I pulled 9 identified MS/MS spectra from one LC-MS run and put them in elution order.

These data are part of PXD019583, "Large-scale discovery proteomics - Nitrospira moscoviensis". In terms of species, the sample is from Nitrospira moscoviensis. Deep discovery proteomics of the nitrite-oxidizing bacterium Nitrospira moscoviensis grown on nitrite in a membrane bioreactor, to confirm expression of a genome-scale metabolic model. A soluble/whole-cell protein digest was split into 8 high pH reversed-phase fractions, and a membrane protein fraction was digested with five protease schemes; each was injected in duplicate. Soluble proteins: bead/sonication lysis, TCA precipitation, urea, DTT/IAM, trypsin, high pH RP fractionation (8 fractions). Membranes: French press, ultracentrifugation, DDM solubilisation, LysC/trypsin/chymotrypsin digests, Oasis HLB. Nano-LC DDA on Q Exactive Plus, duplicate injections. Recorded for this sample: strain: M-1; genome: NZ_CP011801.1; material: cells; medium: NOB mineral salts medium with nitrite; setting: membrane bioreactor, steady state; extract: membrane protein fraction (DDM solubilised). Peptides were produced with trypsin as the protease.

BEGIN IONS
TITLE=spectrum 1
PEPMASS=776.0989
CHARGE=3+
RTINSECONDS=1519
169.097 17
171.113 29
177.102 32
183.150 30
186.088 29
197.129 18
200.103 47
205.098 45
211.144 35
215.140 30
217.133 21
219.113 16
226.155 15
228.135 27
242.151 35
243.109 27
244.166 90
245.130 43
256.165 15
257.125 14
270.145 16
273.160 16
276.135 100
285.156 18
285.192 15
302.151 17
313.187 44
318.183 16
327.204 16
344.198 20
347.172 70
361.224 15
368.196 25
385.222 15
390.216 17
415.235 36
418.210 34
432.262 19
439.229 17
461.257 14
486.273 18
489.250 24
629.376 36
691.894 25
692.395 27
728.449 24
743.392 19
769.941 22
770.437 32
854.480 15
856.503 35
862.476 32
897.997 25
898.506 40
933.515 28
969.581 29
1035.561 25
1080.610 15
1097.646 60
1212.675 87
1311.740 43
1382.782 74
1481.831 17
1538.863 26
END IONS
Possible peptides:
* AAIGFAAGQGVAVDQLQVRQTPK isolated at M+1 (0.99)
What each peak is:
IG internal 171.113
GF-CO internal 177.102
GQ internal 186.088
AAG internal 200.103
GF internal 205.098
FA internal 219.113
y2-H2O+ 226.155
y4-H2O++ 228.135
QL internal 242.151
GQG internal 243.109
y2+ 244.166
b3+ 256.165
AGQ internal 257.125
GFA internal 276.135
QGV internal 285.156
a4+ 285.192
b4+ 313.187
IGF internal 318.183
y3-H2O+ 327.204
GFAA internal 347.172
y5+ 629.376
y12++ 691.894
y12++ isotope 692.395
y6+ 728.449
y14++ 769.941
y14++ isotope 770.437
y7+ 856.503
y16++ 862.476
y17++ 897.997
y17++ isotope 898.506
y18++ 933.515
y8+ 969.581
y20++ 1035.561
y9-NH3+ 1080.610
y9+ 1097.646
y10+ 1212.675
y11+ 1311.740
y12+ 1382.782
y13+ 1481.831
y14+ 1538.863

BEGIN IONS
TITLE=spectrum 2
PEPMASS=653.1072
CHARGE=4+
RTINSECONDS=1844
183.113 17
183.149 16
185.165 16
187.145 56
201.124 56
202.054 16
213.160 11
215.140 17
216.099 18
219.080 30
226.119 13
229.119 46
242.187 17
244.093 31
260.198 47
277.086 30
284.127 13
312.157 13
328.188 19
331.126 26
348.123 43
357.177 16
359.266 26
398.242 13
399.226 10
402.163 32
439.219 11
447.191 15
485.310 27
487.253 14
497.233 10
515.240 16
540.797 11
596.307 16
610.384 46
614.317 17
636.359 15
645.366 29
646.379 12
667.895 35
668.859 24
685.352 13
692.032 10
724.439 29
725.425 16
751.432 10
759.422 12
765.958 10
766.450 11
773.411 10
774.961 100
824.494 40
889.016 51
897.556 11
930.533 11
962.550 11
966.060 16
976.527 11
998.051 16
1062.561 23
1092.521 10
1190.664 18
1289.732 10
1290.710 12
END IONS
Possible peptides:
* ASQDLVAM[Oxidation]EVTLDGRTITGFKVLK isolated at M+1 (0.99)
What each peak is:
y2-H2O+ 242.187
y2+ 260.198
DLV internal 328.188
SQD internal 331.126
AM[Oxidation]E internal 348.123
QDL internal 357.177
y3+ 359.266
DLVA internal 399.226
b4+ 402.163
VAM[Oxidation]E internal 447.191
b5-H2O+ 497.233
b6-H2O+ 596.307
y11++ 610.384
b6+ 614.317
y12++ 667.895
b7+ 685.352
y13++ 724.439
y14-H2O++ 765.958
y14-NH3++ 766.450
y14++ 774.961
y15++ 824.494
y16++ 889.016
y18-CH4SO++ 966.060
y18++ 998.051

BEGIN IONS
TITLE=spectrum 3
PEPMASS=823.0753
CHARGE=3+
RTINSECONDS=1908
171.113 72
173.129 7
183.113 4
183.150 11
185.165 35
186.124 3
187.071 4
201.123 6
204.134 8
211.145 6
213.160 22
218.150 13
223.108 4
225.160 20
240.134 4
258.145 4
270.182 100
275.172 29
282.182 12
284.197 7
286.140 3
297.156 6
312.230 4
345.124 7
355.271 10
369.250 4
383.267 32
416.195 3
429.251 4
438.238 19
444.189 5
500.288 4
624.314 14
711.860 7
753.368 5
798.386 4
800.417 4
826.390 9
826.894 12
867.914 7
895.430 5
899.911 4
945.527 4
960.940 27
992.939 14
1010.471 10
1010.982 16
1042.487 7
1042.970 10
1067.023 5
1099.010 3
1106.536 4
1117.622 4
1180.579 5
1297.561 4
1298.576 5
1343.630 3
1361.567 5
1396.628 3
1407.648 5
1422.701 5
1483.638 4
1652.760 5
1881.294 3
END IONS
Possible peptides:
* AVVIVGEM[Oxidation]GGDLEERAAEWYGAK isolated at M+1 (0.99)
What each peak is:
b2+ 171.113
VI-CO internal 185.165
GE internal 187.071
y2-NH3+ 201.123
VI internal 213.160
y2+ 218.150
y3-NH3+ 258.145
b3+ 270.182
y3+ 275.172
VGE internal 286.140
VVI internal 312.230
a4+ 355.271
VIVG internal 369.250
b4+ 383.267
y4+ 438.238
y5+ 624.314
y12++ 711.860
y15++ 826.390
y15++ isotope 826.894
y16-CH4SO++ 867.914
y8+ 895.430
y16++ 899.911
y18-CH4SO++ 960.940
y18++ 992.939
y20-CH4SO++ 1067.023
y20++ 1099.010
y10+ 1180.579
y12+ 1422.701

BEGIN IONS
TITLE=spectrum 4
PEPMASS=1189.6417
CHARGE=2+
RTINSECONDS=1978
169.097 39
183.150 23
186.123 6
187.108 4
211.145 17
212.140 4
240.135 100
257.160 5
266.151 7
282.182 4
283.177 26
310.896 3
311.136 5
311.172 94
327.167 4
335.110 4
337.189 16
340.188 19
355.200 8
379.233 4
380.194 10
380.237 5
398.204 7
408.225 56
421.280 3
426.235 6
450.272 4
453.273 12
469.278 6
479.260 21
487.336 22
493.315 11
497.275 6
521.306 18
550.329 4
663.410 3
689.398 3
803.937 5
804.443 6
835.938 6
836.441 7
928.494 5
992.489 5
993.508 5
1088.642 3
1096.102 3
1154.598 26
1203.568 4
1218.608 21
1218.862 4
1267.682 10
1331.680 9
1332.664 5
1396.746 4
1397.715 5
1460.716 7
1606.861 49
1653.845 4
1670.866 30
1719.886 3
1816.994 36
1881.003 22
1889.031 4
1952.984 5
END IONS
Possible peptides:
* SVPAAAPIPIELPEGM[Oxidation]WDRIAK isolated at M+1 (0.85)
What each peak is:
b2-H2O+ 169.097
b2+ 187.108
PAA internal 240.135
b3-H2O+ 266.151
API internal 282.182
PAAA internal 311.172
b4-H2O+ 337.189
PIE internal 340.188
b4+ 355.200
APIP internal 379.233
b5-H2O+ 408.225
PIPI internal 421.280
b5+ 426.235
IPIE internal 453.273
a6+ 469.278
b6-H2O+ 479.260
y4+ 487.336
b6+ 497.275
PIPIE internal 550.329
PIPIEL internal 663.410
b8-H2O+ 689.398
y14-CH4SO++ 803.937
y14-CH4SO++ isotope 804.443
y14++ 835.938
y14++ isotope 836.441
y20++ 1096.102
y10-CH4SO+ 1154.598
y10+ 1218.608
y11-CH4SO+ 1267.682
y11+ 1331.680
y12+ 1460.716
y14-CH4SO+ 1606.861
y14-NH3+ 1653.845
y14+ 1670.866
y16-CH4SO+ 1816.994
y16+ 1881.003

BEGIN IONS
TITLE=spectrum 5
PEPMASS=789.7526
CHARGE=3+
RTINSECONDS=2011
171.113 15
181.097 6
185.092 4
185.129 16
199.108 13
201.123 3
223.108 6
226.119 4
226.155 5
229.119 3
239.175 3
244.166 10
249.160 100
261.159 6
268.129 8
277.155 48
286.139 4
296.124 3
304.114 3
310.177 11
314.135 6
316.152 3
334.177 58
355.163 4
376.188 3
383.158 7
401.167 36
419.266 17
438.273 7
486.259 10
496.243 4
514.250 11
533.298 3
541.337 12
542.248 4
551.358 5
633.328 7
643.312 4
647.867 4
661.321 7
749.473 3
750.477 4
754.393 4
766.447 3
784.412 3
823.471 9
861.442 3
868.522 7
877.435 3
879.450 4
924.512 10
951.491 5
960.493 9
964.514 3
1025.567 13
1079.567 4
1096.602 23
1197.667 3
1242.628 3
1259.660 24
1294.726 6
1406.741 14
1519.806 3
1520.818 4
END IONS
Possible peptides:
* YIGIPTSDLFYATTGNTLKYK isolated at M+1 (0.99)
What each peak is:
IG internal 171.113
PT-H2O internal 181.097
PT internal 199.108
DL-CO internal 201.123
DL internal 229.119
a2+ 249.160
LF internal 261.159
PTS-H2O internal 268.129
b2+ 277.155
PTS internal 286.139
TSD internal 304.114
y2+ 310.177
SDL internal 316.152
b3+ 334.177
DLF internal 376.188
PTSD internal 401.167
y3+ 438.273
PTSDL internal 514.250
y4+ 551.358
PTSDLF internal 661.321
y6+ 766.447
y7+ 823.471
y15++ 861.442
y8+ 924.512
y17-H2O++ 951.491
b9+ 960.493
y9+ 1025.567
y10-NH3+ 1079.567
y10+ 1096.602
y11-NH3+ 1242.628
y11+ 1259.660
y12+ 1406.741
y13+ 1519.806
y13+ isotope 1520.818

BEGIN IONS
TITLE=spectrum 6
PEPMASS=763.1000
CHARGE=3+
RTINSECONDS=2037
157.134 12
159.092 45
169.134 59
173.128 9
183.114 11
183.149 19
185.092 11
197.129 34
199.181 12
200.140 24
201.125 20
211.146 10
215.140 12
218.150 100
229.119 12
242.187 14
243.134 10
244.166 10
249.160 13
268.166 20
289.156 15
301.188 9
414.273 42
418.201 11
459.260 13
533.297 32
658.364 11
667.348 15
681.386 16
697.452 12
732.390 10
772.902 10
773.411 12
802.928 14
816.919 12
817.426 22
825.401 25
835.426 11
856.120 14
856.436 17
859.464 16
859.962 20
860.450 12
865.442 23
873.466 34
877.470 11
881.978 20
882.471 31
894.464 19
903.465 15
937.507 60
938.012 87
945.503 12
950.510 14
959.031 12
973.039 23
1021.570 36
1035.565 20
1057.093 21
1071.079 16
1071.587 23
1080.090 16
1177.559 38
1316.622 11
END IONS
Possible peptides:
* [Formyl]-IFEFNRQVDRWILKPVAK (0.85)
What each peak is:
imm(W) 159.092
y2-H2O+ 200.140
y2-NH3+ 201.125
y2+ 218.150
PVA internal 268.166
b2+ 289.156
y4+ 414.273
b3+ 418.201
b10++ 667.348
b12++ 816.919
b12++ isotope 817.426
b13++ 873.466
b14++ 937.507
b14++ isotope 938.012
b16++ 1035.565
b17++ 1071.079
b17++ isotope 1071.587
b9+ 1177.559
b10-NH3+ 1316.622

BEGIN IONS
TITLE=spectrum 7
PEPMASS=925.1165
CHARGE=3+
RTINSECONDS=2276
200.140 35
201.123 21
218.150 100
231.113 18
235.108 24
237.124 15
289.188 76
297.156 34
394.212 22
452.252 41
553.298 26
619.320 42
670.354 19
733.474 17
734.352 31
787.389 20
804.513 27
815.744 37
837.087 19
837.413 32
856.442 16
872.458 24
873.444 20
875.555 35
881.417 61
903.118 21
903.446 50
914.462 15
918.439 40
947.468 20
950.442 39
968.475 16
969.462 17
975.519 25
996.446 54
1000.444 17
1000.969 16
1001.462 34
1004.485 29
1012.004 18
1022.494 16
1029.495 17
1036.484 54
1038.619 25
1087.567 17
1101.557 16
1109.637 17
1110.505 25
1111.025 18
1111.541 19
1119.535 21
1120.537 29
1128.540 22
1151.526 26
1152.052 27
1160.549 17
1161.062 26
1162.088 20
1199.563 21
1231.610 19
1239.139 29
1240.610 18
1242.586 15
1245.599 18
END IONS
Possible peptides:
* FDSRFLDDM[Oxidation]LRVSWDTAFTYAAK isolated at M+2 (0.90)
What each peak is:
y2-H2O+ 200.140
y2-NH3+ 201.123
y2+ 218.150
a2+ 235.108
y3+ 289.188
y4+ 452.252
y5+ 553.298
y21+++ 837.087
y8+ 872.458
b7+ 881.417
prec-CH4SO+++ 903.118
prec-CH4SO+++ isotope 903.446
prec-H2O+++ 918.439
b15++ 950.442
y9-H2O+ 969.462
b8+ 996.446
b16++ 1000.969
b16++ isotope 1001.462
b17++ 1036.484
b19-H2O++ 1151.526
b19++ 1160.549
y11-H2O+ 1242.586

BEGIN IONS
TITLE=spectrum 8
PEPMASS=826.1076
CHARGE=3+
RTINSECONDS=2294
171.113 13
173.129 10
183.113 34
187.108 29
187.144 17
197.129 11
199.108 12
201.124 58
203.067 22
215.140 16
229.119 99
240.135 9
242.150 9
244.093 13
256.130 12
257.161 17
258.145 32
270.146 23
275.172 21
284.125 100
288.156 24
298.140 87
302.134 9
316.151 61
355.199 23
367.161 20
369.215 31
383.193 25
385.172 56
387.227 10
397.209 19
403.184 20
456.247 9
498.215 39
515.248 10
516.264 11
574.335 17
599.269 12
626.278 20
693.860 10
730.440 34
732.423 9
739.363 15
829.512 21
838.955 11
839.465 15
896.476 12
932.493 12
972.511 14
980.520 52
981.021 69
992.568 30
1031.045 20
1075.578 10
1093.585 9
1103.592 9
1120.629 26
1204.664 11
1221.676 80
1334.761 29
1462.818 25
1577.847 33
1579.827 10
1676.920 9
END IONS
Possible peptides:
* IDSVTPADVDQITQYVRWLQK isolated at M+1 (0.99)
What each peak is:
TP-CO internal 171.113
SV internal 187.108
IT-CO internal 187.144
IT-H2O internal 197.129
TP internal 199.108
a2+ 201.124
DS internal 203.067
IT internal 215.140
b2+ 229.119
QI internal 242.150
DQ internal 244.093
y2-H2O+ 257.161
y2-NH3+ 258.145
TPA internal 270.146
y2+ 275.172
PAD internal 284.125
a3+ 288.156
b3-H2O+ 298.140
DSV internal 302.134
b3+ 316.151
VTPA internal 369.215
PADV internal 383.193
TPAD internal 385.172
b4-H2O+ 397.209
DSVT internal 403.184
VDQI internal 456.247
b5+ 516.264
y4+ 574.335
PADVDQ internal 626.278
y5+ 730.440
y6+ 829.512
y13++ 838.955
y14++ 896.476
y16++ 980.520
y16++ isotope 981.021
y7+ 992.568
y17++ 1031.045
y8-NH3+ 1103.592
y8+ 1120.629
y9+ 1221.676
y10+ 1334.761
y11+ 1462.818
y12+ 1577.847
y13+ 1676.920

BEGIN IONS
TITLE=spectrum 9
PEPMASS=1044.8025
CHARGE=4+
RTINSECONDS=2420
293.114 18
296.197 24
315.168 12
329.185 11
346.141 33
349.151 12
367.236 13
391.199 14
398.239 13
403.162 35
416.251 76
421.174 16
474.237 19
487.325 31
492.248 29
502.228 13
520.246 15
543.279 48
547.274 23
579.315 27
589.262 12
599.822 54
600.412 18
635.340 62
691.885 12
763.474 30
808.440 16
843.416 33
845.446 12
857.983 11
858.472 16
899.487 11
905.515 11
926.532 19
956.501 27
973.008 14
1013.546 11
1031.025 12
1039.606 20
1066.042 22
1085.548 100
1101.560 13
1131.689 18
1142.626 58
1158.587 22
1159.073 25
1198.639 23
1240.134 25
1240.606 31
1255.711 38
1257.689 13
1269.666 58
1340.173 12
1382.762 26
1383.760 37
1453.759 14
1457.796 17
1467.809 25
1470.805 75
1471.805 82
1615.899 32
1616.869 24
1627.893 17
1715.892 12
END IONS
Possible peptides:
* KGLSENDVLELALLSLYNAADDDVGTGGPDLIRGIYPTAK isolated at M+2 (0.85)
* KGLSENDVLELALLSLYN[Deamidated]AADDDVGTGGPDLIRGIYPTAK isolated at M+1 (0.10)
Either deamidation, or the instrument picked a heavier isotope.
What each peak is under the best match:
b6++ 315.168
YNA internal 349.151
LYN internal 391.199
y4-H2O+ 398.239
y4+ 416.251
b10++ 543.279
y5+ 579.315
b11++ 599.822
b12++ 635.340
b13++ 691.885
y16++ 808.440
b8+ 843.416
y17++ 857.983
y8+ 905.515
b9+ 956.501
y19++ 973.008
b19-H2O++ 1013.546
y21++ 1066.042
b10+ 1085.548
y22++ 1101.560
y10+ 1131.689
y23++ 1158.587
b11+ 1198.639
b12+ 1269.666
y26++ 1340.173
b13+ 1382.762
y13-NH3+ 1383.760
y14+ 1457.796
y16+ 1615.899
y33++ 1715.892